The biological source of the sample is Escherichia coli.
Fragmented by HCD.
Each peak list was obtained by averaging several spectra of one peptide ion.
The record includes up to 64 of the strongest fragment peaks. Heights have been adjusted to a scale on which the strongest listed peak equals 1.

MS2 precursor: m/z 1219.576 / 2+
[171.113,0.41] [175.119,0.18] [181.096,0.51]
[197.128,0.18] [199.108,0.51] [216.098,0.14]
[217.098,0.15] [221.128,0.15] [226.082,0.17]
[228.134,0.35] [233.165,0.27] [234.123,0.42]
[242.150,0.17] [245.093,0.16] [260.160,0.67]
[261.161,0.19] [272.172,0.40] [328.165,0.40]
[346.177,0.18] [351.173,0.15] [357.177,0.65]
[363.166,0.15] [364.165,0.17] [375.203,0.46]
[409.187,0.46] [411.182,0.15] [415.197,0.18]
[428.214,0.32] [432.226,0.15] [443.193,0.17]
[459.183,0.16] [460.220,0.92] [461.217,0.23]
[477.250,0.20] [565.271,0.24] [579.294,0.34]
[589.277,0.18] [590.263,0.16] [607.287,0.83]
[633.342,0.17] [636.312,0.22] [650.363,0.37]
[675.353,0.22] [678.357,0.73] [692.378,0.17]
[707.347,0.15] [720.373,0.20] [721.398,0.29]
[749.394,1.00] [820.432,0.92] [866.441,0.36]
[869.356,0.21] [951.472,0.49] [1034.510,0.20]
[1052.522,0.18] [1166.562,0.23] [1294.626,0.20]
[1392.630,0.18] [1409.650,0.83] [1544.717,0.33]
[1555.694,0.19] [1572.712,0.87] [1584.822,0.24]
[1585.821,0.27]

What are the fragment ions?
b7 749.394
b8 820.432
int(PTFN) 460.220
b14 1572.712
int(PTFNF) 607.287
b13 1409.650
b6 678.357
y2 260.160
b3 357.177
b9 951.472
int(NFL) 375.203
int(FNF) 409.187
int(PTF-18) 328.165
a6 650.363
y7 866.441
b2 228.134
a14 1544.717
int(NELA) 428.214
a7 721.398
b11 1166.562
int(PTFN)+i 461.217
b10-18 1034.510
int(PTFNFL) 720.373
b12 1294.626
y2+i 261.161
b14-17 1555.694
b13-17 1392.630
b10 1052.522
int(PTF) 346.177
y2-18 242.150
int(TNQD) 459.183
int(AHAA) 351.173
int(HAAM) 411.182
int(TFN) 363.166

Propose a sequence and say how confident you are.
INELAHAAMTNQDYPTFNFLQ (prob. 99%)

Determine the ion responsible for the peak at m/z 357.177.
m/z 357.177 represents b3, namely the first 3 residues (INE), charge 1+.

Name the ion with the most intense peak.
Identity of m/z 749.394: b7 - the first 7 residues (INELAHA), charge 1+.

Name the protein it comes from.
Bacterial non-heme ferritin (ftnA, P0A998), residues 101 to 121.

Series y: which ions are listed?
y2 and y7.